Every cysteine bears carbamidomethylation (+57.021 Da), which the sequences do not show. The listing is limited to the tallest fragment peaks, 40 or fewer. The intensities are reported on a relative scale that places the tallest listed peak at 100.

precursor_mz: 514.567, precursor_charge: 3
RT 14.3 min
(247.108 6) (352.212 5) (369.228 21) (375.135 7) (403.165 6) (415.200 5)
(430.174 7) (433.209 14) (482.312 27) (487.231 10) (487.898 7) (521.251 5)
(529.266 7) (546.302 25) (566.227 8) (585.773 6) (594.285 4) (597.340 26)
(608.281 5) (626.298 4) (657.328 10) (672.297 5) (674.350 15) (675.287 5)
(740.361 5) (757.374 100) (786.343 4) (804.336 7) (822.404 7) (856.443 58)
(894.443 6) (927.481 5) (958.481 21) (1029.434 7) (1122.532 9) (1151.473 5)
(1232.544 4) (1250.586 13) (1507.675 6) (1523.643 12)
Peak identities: 433.209 [y3 +EER], 674.350 [y5 +QL], 415.200 [y3-H2O], 529.266 [y4-NH3], 657.328 [y5-NH3], 894.443 [y7-CH4SO], 1232.544 [y9-H2O], 403.165 [b3-H2O], 566.227 [b4-H2O], 804.336 [b6-CH4SO], 675.287 [b10-H2O++]
Candidate: QYEYHM(+15.99)QLEER
Conf.: 0.60
Other contenders: none in contention

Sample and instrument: Taxonomy: Mus musculus. The study asks how protein neddylation (NEDD8 conjugation, dependent on NAE1) shapes CD8+ T-cell anti-tumor function. Proteomes of activated NAE1-knockout CD8+ T cells and of CD8+ T cells treated with the neddylation inhibitor MLN4924 were compared with controls, and NEDD8 interactors were examined. The sample: extract: SDS-PAGE lane, in-gel tryptic digest. The sample was digested using trypsin. Instrument: timsTOF Pro.